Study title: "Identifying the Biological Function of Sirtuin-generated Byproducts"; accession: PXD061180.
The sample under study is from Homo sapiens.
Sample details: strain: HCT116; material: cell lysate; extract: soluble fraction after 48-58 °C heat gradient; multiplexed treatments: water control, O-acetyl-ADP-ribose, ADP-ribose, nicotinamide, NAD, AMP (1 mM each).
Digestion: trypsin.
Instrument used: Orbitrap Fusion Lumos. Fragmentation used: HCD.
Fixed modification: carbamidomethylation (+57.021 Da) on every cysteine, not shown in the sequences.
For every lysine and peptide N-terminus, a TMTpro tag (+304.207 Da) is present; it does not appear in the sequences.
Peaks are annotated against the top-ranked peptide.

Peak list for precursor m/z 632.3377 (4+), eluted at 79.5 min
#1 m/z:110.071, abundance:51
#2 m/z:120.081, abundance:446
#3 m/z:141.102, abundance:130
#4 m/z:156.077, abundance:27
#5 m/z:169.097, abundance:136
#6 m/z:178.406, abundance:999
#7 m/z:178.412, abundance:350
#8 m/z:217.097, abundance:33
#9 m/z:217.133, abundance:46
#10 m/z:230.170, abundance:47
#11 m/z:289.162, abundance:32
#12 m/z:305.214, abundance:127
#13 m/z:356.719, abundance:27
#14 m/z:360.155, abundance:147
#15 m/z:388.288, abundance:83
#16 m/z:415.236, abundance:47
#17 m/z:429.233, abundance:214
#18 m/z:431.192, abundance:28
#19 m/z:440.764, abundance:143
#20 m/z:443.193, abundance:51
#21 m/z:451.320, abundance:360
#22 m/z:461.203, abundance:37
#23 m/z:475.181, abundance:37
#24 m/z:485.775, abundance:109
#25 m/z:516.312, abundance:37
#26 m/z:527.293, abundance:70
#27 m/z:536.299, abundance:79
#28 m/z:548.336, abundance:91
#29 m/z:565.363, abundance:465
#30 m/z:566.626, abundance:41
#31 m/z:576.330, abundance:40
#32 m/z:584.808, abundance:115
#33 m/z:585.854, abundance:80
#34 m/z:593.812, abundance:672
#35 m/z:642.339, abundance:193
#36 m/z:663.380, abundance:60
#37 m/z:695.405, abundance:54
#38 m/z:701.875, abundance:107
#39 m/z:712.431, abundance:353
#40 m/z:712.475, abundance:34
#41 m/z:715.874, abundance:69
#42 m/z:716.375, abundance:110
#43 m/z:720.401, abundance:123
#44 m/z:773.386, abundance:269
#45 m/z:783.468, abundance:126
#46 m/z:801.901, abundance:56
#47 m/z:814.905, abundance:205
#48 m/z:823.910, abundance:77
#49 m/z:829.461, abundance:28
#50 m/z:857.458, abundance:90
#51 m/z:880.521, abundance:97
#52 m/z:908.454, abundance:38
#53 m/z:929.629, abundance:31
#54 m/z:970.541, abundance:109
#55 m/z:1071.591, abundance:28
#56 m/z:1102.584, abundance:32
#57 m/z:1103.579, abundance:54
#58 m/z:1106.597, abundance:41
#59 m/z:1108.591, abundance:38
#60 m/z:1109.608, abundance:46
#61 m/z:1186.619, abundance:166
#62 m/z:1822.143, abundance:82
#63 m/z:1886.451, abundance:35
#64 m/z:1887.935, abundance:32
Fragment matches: 110.071 is imm. H | 120.081 is imm. F | 141.102 is int(PA-CO) | 169.097 is int(PA) | 305.214 is intact tag | 356.719 is y3 2+ | 360.155 is int(DPF) | 429.233 is b5 2+ | 440.764 is y5 2+ | 451.320 is y1 | 461.203 is int(TDPF) | 475.181 is int(DPFD) | 485.775 is b6 2+ | 516.312 is b2 | 527.293 is b7-H2O 2+ | 536.299 is b7 2+ | 548.336 is y2-NH3 | 565.363 is y2 | 584.808 is b8-H2O 2+ | 593.812 is b8 2+ | 642.339 is b9 2+ | 663.380 is b3 | 695.405 is y3-NH3 | 712.431 is y3 | 715.874 is b10 2+ | 716.375 is b10 2+ 13C | 720.401 is b4 | 773.386 is b11 2+ | 783.468 is y4 | 814.905 is b12-H2O 2+ | 823.910 is b12 2+ | 829.461 is a5 | 857.458 is b5 | 880.521 is y5 | 970.541 is b6 | 1071.591 is b7 | 1186.619 is b8
Suggested sequence: PNFGHLTDPFDTPAFNK (very high)
Modifications: only the fixed ones | Chemical formula: C105[13C]14H174N24[15N]4O32 | Calculated monoisotopic mass: 2525.3200 Da | Error: +0.7 ppm | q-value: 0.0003 | Protein: Nardilysin (NRDC, O43847) | Protein positions: 411-427 | Species: Homo sapiens | Measured neutral mass: 2525.322 Da | Order not shown by the fragments: P1-N2